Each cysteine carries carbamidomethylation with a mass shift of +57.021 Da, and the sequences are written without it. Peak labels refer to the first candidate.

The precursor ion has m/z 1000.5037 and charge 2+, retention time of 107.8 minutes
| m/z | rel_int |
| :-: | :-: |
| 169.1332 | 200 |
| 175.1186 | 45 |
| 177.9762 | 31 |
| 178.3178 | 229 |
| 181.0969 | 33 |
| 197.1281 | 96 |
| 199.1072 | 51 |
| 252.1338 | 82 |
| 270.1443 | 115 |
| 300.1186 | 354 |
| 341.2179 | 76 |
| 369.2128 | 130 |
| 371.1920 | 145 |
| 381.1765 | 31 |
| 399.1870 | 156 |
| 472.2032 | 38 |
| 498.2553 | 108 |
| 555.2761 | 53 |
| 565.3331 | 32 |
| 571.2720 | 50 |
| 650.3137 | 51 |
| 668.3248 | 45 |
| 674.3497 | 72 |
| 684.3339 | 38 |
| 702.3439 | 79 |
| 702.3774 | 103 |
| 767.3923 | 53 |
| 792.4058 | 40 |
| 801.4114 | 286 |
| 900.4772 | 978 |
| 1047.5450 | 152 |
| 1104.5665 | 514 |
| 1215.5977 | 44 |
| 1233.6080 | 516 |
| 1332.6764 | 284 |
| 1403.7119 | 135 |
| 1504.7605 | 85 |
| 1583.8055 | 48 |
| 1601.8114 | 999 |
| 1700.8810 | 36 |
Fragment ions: 1601.8114: y15 | 900.4772: y8 | 1233.6080: y11 | 1104.5665: y10 | 300.1186: b3 | 801.4114: y15++ | 1332.6764: y12 | 169.1332: internal PV-CO | 399.1870: b4 | 1047.5450: y9 | 371.1920: a4 | 1403.7119: y13 | 369.2128: internal VPTA | 270.1443: internal PTA | 498.2553: internal PTAVE | 702.3774: y6 | 197.1281: internal PV | 1504.7605: y14 | 252.1338: internal PTA-H2O | 767.3923: b8 | 555.2761: internal PTAVEG | 650.3137: b7-H2O | 199.1072: internal PT | 1583.8055: y15-H2O | 668.3248: b7 | 175.1186: y1 | 1215.5977: y11-H2O | 792.4058: y15-H2O++ | 1700.8810: y16 | 181.0969: internal PT-H2O | 565.3331: internal PVPTAV | 381.1765: b4-H2O
Peptide call: SDPVPTAVEGFPTPSETLR, probability 0.99
Mods: none | Molecular formula: C88H138N22O31 | Theoretical neutral mass: 1998.9898 Da | Mass error: +1.5 ppm | Matched intensity: 91% | Bonds covered: 11 of 18 | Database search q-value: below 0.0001 | Neutral mass: 1998.993 Da | Stretches of unproven order: S1-P3, P12-T13, P14-L18

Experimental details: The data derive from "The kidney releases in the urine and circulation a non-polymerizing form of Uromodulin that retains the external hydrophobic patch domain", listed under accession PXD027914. Sample conditions: organism: Homo sapiens; method: Orbitrap Fusion Lumos, trypsin digest, EThcD. Cleavage enzyme: trypsin. Fragmentation was done with HCD.